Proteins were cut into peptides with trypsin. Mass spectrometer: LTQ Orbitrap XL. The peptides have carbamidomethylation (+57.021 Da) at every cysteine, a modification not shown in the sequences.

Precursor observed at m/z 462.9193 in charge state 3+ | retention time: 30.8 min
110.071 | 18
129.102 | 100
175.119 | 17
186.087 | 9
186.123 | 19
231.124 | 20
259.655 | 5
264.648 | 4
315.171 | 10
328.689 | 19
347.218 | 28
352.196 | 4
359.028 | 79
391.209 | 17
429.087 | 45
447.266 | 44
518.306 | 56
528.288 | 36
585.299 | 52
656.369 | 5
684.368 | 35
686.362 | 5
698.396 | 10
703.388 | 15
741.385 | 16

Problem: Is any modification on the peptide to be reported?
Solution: The answer is no.

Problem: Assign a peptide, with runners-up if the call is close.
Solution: LREEGVGQASGKR
P(correct): 99%

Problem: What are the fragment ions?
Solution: 175.12 -> y1, 447.27 -> y4, 518.31 -> y5, 259.66 -> y5(2+), 703.39 -> y7, 352.20 -> y7(2+), 585.30 -> b5, 684.37 -> b6, 741.39 -> b7, 315.17 -> y6-NH3(2+), 686.36 -> y7-NH3, 656.37 -> a6, 186.09 -> internal-GQ, 186.12 -> internal-GK

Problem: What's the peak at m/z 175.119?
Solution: m/z 175.119, ion y1, the last residue (R), charge 1+.